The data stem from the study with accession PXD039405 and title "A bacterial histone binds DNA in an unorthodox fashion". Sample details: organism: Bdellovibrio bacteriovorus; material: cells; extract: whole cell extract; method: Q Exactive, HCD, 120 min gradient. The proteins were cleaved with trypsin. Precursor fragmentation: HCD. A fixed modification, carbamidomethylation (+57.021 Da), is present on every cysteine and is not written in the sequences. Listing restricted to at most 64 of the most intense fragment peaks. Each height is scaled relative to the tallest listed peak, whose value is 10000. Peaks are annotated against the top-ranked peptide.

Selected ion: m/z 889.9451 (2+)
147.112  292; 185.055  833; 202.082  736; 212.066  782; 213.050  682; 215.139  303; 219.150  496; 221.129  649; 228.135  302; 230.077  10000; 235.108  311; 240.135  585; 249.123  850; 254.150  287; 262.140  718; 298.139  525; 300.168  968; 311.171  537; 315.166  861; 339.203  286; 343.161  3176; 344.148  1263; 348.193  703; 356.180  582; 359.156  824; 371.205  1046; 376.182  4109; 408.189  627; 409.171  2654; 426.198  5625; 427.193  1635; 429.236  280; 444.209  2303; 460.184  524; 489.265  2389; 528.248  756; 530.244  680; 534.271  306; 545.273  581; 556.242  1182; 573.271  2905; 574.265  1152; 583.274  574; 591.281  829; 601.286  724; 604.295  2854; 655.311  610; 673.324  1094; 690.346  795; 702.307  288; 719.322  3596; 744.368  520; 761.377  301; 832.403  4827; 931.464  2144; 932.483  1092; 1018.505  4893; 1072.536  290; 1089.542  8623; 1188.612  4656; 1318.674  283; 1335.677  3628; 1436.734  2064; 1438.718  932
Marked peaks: y1 = 147.112 | y2 = 262.140 | y3 = 376.182 | y4 = 489.265 | y5 = 604.295 | y6 = 719.322 | y7 = 832.403 | y8 = 931.464 | y9 = 1018.505 | y10 = 1089.542 | y10^2 = 545.273 | y11 = 1188.612 | y12 = 1335.677 | y13 = 1436.734 | b2 = 230.077 | b3 = 343.161 | b4 = 444.209 | b5 = 591.281 | b6 = 690.346 | b7 = 761.377 | y3-NH3 = 359.156 | b2-H2O = 212.066 | b2-NH3 = 213.050 | b4-H2O = 426.198 | b5-H2O = 573.271 | b6-NH3 = 673.324 | a2 = 202.082 | a3 = 315.166 | int. LT = 215.139 | int. TF-CO = 221.129 | int. NL = 228.135 | int. TF = 249.123 | int. IDD = 344.148 | int. TFV = 348.193
Top hit: DNLTFVASVIDDINDK (prob. 0.70); alternatively DNLTFVASVLDDINDK (prob. 0.25)
These differ only by I and L, which have the same mass.
Measured neutral mass: 1777.876 Da